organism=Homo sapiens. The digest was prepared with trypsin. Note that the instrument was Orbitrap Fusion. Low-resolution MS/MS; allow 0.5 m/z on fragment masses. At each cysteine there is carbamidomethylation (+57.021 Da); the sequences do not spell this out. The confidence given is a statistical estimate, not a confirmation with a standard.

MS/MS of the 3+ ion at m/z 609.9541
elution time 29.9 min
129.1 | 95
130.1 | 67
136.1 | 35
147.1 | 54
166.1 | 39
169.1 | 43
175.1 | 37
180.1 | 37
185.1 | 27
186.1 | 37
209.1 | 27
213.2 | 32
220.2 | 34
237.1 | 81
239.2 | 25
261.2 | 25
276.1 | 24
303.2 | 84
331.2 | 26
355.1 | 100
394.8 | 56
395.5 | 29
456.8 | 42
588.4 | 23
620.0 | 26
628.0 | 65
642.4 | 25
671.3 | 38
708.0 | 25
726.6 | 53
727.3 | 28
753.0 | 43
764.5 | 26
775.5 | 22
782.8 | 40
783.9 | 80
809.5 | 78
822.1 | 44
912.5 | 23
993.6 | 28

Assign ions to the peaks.
| m/z | ion |
|---|---|
| 303.2 | y2 |
| 628.0 | y10++ |
| 822.1 | y13++ |
| 456.8 | y7++ or y11+++ |
| 175.1 | y1 |
| 186.1 | b2 |
| 993.6 | y8-H2O |
| 764.5 | y12++ |
| 912.5 | y7 |
| 775.5 | y6 |

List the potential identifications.
1. GQDCIWGVHVEEDKR (prob. 99%)

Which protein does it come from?
Seizure protein 6 homolog (SEZ6, Q53EL9), residues 616 to 630.

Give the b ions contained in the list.
b2.